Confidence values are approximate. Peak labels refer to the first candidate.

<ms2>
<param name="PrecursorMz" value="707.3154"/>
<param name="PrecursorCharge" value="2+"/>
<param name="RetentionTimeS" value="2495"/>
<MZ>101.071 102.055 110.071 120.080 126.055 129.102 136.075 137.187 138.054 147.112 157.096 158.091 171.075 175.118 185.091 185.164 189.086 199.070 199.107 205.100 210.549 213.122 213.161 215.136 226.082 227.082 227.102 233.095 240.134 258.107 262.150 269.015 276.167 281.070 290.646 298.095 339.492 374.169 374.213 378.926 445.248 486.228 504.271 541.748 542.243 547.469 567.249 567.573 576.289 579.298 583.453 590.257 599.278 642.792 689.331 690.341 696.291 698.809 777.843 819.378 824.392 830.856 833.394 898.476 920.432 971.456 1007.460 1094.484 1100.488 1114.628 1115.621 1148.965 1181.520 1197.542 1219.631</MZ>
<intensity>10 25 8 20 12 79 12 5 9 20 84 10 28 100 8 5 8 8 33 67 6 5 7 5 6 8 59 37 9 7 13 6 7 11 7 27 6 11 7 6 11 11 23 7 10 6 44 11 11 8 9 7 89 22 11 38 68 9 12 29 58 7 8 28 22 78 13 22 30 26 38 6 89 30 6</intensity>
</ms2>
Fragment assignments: y_1 = 175.118 | y_2 = 262.150 | y_4 = 504.271 | y_6 = 690.341 | y_7 = 819.378 | y_8 = 920.432 | y_9 = 1007.460 | y_10 = 1094.484 | y_11 = 1181.520 | b_2 = 233.095 | y_1-NH3 = 158.091 | y_3-NH3 = 374.169 | a_2 = 205.100 | parent-NH3 2+ = 698.809 | imm E = 102.055
Peptide: TMSSSTEGELESR
Probability: 0.99
Elemental formula: C54H92N16O26S
Precursor mass error: +5.2 ppm
Bond coverage: 9 of 12
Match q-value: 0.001
From protein: Golgin subfamily A member 5 (MEDL_7159, A0A8S3Q686)
Position in protein: 577-589
Neutral mass: 1412.616 Da
Stretches of unproven order: T1-M2, G8-E9, L10-E11
Probably co-isolated: ESPEFKENYDR (2+, m/z 707.31): y_4 = 567.249 | y_5 = 696.291 | y_6 = 824.392 | y_7 = 971.456 | y_9 = 1197.542

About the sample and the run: Species of origin: Mytilus edulis. Recorded for this sample: material: digestive gland mitochondria; extract: phosphoprotein enrichment; treatment: normoxic control. Cleaved with trypsin. Which instrument? Q Exactive.